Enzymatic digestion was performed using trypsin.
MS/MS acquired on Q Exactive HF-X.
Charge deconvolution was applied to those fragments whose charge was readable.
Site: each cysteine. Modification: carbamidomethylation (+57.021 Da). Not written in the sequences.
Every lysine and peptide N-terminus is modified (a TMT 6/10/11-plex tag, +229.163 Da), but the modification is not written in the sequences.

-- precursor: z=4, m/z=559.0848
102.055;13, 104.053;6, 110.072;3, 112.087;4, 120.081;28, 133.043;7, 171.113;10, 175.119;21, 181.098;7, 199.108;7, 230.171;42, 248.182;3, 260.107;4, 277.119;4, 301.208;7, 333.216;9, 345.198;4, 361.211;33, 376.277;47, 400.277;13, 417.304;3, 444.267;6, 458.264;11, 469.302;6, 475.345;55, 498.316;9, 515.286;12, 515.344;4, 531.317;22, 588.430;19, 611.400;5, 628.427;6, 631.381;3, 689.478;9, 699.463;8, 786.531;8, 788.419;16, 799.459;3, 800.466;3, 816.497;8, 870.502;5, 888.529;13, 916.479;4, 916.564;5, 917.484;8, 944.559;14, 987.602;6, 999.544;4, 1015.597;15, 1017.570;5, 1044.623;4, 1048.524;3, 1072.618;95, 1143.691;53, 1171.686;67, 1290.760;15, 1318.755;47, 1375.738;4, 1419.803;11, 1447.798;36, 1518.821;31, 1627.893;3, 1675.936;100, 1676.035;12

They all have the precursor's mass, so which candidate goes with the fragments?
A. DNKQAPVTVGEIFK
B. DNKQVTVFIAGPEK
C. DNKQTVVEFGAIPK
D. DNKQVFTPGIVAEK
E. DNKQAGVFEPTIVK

Option E, DNKQAGVFEPTIVK. The number of matched b and y ions is 6 for A, 4 for B, 4 for C, 4 for D and 13 for E.

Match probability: 99%
Peaks accounted for: 376.277 y1, 475.345 y2, 588.430 y3, 689.478 y4, 786.531 y5, 345.198 b1, 816.497 b3, 944.559 b4, 1015.597 b5, 1072.618 b6, 1171.686 b7, 1318.755 b8, 1447.798 b9, 1044.623 y7-H2O, 1143.691 y8-H2O, 1627.893 b11-H2O, 916.564 a4, 987.602 a5, 1290.760 a8, 1419.803 a9, 171.113 int PT-CO, 181.098 int PT-H2O, 199.108 int PT, 277.119 int FE, 102.055 E immonium, 120.081 F immonium, 230.171 intact tag